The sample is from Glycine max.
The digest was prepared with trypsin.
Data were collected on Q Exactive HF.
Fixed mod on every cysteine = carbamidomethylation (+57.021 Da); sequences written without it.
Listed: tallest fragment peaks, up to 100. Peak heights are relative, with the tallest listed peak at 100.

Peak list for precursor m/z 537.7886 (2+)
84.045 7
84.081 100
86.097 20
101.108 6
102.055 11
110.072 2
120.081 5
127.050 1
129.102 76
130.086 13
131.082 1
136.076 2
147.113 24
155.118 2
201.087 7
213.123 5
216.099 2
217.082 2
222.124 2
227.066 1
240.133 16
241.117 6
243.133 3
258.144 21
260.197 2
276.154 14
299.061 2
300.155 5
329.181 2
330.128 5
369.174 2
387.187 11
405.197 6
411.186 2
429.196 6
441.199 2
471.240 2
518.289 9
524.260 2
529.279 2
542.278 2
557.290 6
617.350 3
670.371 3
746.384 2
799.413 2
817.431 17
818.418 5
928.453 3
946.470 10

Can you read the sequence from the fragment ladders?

Since the precursor at m/z 537.7886 has charge 2+, its neutral mass is 1073.563 Da.

From a start of water plus a proton (19.018), the y ions read from the C-terminal end:
y1 147.113: +128.095 = K
y2 276.154: +129.041 = E
y3 405.197: +129.043 = E
y4 518.289: +113.092 = L/I
y5 617.350: +99.061 = V
y6 746.384: +129.034 = E
y7 817.431: +71.047 = A
y8 946.470: +129.039 = E
The last y ion falls 128.10 short of MH+, which corresponds to K

b series read N-terminus first; origin at a proton (1.007):
b2 258.144: +257.137 = a gap that could be E + K, or R + T
b3 329.181: +71.037 = A
b5 557.290: +228.109 = a gap that could be D + L/I, or E + V, or M + P
b6 670.371: +113.081 = L/I
b7 799.413: +129.042 = E
b8 928.453: +129.040 = E
Between the last b ion and the whole peptide (MH+ - H2O): 128.11 = K

It matches KEAEVIEEK, which is 1073.560 Da by calculation. Note that the steps do not separate L from I.

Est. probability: 99%
Peak labels:
147.11: y1 +K
276.15: y2 +E
405.20: y3 +E
518.29: y4 +I
617.35: y5 +V
746.38: y6 +E
817.43: y7 +A
946.47: y8 +E
258.14: b2 +KE
329.18: b3 +A
557.29: b5 +EV
670.37: b6 +I
799.41: b7 +E
928.45: b8 +E
129.10: y1-H2O
130.09: y1-NH3
387.19: y3-H2O
240.13: b2-H2O
241.12: b2-NH3
441.20: b4-NH3
101.11: a1
529.28: p-NH3^2+
201.09: int EA
243.13: int IE
300.16: int AEV
330.13: int EAE
429.20: int EAEV
471.24: int EVIE
84.05: imm E-H2O
84.08: imm K-NH3
86.10: imm L/I
102.06: imm E